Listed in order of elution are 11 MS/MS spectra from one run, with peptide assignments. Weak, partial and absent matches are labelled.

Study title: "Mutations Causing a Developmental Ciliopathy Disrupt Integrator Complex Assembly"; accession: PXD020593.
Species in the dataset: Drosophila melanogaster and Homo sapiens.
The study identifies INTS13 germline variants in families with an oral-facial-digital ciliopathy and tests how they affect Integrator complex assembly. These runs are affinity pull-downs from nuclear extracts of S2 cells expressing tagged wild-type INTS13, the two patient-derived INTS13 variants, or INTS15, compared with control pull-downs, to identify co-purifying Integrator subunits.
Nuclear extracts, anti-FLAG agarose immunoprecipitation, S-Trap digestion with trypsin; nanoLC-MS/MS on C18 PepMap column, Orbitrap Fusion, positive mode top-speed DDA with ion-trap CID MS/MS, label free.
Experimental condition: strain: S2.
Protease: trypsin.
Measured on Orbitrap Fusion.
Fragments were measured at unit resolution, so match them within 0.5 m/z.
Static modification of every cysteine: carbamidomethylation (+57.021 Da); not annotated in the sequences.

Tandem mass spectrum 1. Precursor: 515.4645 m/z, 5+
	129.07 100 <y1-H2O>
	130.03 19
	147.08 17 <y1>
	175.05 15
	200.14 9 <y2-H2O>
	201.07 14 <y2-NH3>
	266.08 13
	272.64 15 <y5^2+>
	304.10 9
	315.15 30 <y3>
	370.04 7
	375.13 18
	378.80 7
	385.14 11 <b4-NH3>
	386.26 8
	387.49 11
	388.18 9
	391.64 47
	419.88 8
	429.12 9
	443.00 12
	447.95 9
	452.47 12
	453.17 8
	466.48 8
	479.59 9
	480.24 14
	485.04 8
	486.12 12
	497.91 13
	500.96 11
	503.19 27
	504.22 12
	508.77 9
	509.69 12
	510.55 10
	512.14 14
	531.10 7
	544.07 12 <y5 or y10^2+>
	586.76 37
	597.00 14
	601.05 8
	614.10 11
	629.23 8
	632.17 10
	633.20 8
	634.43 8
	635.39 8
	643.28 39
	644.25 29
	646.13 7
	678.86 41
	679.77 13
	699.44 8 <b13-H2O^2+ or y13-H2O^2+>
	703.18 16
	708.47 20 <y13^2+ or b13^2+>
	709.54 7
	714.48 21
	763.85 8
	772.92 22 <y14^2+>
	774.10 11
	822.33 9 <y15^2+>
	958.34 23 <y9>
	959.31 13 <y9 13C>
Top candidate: KSADKENGVVEEEAKPSTETKPAK picked at isotope +1
Certainty: highly likely, 90%
Explained intensity: 30%
Backbone bonds with an ion: 6 of 23
Order not shown by the fragments: K1-V9, E11-K15, P16-E19, T20-K21, P22-A23

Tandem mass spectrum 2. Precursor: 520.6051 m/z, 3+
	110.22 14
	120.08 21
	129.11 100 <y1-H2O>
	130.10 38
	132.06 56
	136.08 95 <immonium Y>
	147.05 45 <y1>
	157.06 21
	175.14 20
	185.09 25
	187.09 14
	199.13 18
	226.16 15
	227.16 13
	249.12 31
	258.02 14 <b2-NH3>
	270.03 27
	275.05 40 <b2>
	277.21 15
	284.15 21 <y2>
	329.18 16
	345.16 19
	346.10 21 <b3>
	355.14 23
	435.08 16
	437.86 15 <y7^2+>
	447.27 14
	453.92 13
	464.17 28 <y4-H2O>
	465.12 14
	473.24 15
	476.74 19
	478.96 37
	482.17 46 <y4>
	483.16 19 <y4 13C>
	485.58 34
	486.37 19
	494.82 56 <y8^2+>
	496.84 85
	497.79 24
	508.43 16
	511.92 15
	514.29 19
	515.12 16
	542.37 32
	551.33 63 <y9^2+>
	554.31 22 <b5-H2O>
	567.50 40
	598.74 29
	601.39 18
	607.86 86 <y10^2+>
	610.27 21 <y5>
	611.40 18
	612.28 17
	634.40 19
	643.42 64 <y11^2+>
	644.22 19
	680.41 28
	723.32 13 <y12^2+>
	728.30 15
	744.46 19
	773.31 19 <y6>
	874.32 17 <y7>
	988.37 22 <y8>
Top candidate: NCALLNTYKPTHK
Certainty: almost certain, 99%
Explained intensity: 45%
Backbone bonds with an ion: 11 of 12
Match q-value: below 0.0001
Order not shown by the fragments: P10-T11

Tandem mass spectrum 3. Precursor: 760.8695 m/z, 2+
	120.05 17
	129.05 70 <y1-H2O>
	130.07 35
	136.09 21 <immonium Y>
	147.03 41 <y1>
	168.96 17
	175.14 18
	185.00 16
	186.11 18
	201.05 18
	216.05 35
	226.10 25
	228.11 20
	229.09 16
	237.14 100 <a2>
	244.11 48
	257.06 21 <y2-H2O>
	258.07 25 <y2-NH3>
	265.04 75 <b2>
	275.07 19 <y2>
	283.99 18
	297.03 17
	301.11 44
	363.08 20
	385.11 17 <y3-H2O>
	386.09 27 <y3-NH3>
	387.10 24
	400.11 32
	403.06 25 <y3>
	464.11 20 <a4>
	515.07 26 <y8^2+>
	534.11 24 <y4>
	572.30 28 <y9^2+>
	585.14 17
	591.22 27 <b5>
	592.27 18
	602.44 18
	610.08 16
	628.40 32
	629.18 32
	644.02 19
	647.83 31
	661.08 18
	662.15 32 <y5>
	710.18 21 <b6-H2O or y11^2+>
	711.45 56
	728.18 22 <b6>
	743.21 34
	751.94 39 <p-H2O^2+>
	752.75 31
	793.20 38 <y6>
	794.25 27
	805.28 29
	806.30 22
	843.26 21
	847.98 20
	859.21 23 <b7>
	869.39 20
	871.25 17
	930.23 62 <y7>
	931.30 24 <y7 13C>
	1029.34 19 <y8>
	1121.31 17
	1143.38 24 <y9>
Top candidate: TYLNVHMQMQQK
Certainty: almost certain, 99%
Explained intensity: 48%
Backbone bonds with an ion: 10 of 11
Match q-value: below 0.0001
Order not shown by the fragments: T1-Y2

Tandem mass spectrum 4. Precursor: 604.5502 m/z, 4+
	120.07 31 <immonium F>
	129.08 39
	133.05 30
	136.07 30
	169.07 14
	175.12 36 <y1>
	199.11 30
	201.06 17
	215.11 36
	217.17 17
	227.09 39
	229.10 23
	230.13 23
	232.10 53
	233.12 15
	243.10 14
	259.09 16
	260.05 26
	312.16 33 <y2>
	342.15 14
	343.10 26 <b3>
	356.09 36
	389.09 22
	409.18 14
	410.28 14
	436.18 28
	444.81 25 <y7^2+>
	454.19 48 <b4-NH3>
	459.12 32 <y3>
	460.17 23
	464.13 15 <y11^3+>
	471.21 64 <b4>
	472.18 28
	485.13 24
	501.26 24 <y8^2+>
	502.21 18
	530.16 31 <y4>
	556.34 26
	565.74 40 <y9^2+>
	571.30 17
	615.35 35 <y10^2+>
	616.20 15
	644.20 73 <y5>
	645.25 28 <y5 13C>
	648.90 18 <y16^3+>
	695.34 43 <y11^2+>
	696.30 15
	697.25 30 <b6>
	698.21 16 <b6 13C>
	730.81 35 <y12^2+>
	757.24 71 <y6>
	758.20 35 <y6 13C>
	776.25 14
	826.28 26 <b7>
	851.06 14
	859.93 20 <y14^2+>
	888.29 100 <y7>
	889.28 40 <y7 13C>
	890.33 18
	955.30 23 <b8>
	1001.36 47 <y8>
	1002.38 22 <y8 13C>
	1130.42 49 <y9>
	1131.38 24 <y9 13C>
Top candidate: KLTQPEEEACVEIMLNAFHR
Certainty: almost certain, 99%
Explained intensity: 60%
Backbone bonds with an ion: 16 of 19
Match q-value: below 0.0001
Order not shown by the fragments: K1-T3, P5-E6

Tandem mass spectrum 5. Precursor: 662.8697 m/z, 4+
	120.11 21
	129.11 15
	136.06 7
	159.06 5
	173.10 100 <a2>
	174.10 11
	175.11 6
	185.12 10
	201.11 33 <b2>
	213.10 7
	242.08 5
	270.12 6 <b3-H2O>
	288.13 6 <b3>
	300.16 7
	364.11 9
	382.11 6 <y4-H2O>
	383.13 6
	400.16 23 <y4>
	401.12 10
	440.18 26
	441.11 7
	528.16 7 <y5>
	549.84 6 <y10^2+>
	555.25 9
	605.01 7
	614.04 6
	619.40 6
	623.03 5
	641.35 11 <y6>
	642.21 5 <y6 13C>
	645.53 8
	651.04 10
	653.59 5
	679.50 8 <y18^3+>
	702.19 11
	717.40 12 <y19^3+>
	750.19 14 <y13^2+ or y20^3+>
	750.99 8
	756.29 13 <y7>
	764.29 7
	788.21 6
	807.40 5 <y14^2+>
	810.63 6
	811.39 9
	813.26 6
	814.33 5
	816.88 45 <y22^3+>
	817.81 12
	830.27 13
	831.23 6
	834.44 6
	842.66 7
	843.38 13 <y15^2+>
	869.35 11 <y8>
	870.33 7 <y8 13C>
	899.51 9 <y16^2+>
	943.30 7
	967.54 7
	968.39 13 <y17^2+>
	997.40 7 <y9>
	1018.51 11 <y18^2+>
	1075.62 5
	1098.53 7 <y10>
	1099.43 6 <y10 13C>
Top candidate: TVSLVLTHLANCIQTQLDLKPGAR
Certainty: almost certain, 99%
Explained intensity: 54%
Backbone bonds with an ion: 15 of 23
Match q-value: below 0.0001
Order not shown by the fragments: T1-V2, L4-V5, N11-Q14, P21-R24

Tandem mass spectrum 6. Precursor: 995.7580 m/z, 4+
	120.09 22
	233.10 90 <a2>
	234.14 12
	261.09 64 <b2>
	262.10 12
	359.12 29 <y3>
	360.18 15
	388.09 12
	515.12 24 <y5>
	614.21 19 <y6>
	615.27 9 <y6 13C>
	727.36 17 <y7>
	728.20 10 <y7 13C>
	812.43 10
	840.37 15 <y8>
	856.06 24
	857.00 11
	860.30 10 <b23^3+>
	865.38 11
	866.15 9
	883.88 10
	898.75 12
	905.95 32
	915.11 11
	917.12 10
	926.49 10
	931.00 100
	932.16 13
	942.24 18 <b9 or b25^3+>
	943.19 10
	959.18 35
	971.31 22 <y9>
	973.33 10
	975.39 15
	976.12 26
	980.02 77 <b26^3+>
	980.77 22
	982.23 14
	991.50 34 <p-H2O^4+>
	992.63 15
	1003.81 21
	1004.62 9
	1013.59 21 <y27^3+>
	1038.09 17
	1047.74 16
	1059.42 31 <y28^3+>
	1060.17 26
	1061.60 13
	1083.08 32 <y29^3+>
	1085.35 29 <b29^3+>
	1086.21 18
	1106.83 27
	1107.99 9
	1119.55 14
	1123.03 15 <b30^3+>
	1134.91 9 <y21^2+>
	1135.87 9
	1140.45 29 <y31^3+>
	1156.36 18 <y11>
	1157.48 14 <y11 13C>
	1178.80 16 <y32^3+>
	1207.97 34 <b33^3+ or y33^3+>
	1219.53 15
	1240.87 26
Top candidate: FIVSDTAAHIVNTWRPSTQNMAHVM[Oxidation]NAMLIVGVPSR
Certainty: about even, 50%
Next best: FIVSDTAAHIVNTWRPSTQNM[Oxidation]AHVMNAMLIVGVPSR (about even, 45%); FIVSDTAAHIVNTWRPSTQNMAHVMNAM[Oxidation]LIVGVPSR (less likely, 5%)
Positional isomers that this scan does not fully resolve.

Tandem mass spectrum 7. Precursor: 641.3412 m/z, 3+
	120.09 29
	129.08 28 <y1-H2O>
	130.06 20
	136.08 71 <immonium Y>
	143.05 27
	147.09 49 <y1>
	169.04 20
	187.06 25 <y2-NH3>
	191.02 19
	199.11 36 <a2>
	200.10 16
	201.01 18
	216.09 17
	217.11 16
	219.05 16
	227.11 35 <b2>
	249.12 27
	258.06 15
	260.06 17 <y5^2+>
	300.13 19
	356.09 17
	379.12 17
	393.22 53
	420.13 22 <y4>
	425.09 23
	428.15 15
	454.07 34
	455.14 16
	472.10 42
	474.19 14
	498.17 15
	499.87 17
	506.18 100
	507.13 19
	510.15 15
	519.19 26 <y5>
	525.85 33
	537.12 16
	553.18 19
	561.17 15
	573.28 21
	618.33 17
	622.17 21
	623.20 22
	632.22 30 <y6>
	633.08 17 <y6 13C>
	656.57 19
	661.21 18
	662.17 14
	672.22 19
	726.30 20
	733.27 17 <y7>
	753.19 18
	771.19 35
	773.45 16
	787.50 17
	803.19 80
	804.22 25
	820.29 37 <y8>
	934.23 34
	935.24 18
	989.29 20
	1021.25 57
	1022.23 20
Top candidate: LLIGYDANELSTLVSEGK
Certainty: highly likely, 90%
Explained intensity: 25%
Backbone bonds with an ion: 7 of 17
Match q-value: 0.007
Order not shown by the fragments: I3-L10, S15-G17

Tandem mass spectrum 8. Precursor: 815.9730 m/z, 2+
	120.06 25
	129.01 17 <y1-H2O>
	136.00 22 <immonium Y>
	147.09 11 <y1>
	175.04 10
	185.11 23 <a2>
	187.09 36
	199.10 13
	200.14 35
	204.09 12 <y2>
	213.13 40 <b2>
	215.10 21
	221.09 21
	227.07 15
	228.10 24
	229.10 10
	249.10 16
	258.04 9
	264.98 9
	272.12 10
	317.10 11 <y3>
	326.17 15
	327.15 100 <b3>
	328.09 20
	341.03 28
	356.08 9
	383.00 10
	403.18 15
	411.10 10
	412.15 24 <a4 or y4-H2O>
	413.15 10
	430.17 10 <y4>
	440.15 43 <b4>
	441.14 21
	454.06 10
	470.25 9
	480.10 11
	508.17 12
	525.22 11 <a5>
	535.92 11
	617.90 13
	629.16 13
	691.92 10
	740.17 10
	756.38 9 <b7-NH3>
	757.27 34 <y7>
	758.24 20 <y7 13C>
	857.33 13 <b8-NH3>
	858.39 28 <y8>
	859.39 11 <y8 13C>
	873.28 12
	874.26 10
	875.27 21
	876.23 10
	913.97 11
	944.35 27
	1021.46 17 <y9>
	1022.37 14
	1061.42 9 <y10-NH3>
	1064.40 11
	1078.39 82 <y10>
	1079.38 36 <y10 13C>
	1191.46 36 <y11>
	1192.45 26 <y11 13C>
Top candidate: VLNILGYTPTELLGK
Certainty: almost certain, 99%
Explained intensity: 52%
Backbone bonds with an ion: 11 of 14
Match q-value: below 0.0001
Order not shown by the fragments: V1-L2, P9-E11

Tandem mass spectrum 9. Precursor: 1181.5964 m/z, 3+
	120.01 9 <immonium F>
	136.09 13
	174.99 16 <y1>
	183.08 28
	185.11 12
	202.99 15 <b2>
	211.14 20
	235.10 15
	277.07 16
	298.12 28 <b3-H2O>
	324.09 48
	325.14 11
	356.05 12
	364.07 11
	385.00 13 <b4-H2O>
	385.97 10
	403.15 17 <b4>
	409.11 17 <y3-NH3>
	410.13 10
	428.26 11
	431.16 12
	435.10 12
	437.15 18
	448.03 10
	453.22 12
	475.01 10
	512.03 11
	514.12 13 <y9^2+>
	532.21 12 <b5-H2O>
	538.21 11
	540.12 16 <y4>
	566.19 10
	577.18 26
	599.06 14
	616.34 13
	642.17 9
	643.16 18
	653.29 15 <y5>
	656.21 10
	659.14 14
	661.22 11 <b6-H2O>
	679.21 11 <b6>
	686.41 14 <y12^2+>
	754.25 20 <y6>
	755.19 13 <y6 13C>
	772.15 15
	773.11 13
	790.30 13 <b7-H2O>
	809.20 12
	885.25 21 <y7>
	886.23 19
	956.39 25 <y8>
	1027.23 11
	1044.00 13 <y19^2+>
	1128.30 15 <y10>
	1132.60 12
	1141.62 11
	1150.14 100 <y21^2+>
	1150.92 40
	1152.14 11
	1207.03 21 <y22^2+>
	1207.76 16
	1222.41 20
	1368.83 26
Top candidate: TTLSFEEPILLPDSSSIELVNETAAMTINNHR
Certainty: highly likely, 90%
Explained intensity: 41%
Backbone bonds with an ion: 15 of 31
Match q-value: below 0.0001
Order not shown by the fragments: L3-S4, F5-E6, E7-L10, P12-D13, S14-V20, N21-E22, N29-H31

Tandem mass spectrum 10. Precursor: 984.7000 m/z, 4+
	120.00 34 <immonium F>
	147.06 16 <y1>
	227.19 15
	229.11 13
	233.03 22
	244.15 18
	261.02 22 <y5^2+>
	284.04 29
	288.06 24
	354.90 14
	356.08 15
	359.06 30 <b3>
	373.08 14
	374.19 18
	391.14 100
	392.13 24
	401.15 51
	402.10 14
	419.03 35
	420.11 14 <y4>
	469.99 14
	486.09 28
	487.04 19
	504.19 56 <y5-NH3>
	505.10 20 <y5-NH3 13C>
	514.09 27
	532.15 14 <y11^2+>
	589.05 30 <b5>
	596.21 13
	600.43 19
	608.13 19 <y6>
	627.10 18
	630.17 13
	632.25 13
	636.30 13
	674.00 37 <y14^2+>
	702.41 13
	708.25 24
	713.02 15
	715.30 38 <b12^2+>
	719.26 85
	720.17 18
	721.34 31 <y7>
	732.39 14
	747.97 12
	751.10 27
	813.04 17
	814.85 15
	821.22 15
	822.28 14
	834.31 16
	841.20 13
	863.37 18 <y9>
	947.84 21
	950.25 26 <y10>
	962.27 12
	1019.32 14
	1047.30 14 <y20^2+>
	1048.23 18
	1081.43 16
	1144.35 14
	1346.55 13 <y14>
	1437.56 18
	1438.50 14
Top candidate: MVQDDPEDQENQAVDEEELDFLPADLSAAISTATTK
Certainty: highly likely, 90%
Explained intensity: 30%
Backbone bonds with an ion: 13 of 35
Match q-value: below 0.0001
Order not shown by the fragments: M1-Q3, P6-Q12, A13-E16, E17-L22, P23-D25, A33-T35

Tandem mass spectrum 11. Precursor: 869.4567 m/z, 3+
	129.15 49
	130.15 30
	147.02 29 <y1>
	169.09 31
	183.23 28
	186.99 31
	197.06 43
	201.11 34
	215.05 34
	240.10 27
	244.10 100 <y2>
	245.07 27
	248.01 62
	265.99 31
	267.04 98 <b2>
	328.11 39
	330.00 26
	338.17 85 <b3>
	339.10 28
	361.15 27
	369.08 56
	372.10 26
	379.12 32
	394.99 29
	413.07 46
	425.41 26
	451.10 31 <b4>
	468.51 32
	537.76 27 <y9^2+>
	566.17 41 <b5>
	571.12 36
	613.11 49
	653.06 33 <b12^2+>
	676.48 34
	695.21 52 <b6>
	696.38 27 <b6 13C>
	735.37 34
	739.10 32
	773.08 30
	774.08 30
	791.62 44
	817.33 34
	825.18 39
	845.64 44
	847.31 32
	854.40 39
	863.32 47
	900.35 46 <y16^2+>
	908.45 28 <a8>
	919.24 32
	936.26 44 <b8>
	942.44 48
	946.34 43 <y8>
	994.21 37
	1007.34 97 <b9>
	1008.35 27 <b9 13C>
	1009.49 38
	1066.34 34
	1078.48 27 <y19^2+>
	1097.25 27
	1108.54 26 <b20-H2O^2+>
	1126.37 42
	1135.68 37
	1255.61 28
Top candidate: [Acetyl]-SHAIDELQAIIADLKTELETEPK
Certainty: almost certain, 99%
Explained intensity: 34%
Backbone bonds with an ion: 13 of 22
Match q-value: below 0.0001
Order not shown by the fragments: S1-H2, I10-A12, D13-L14, T16-E21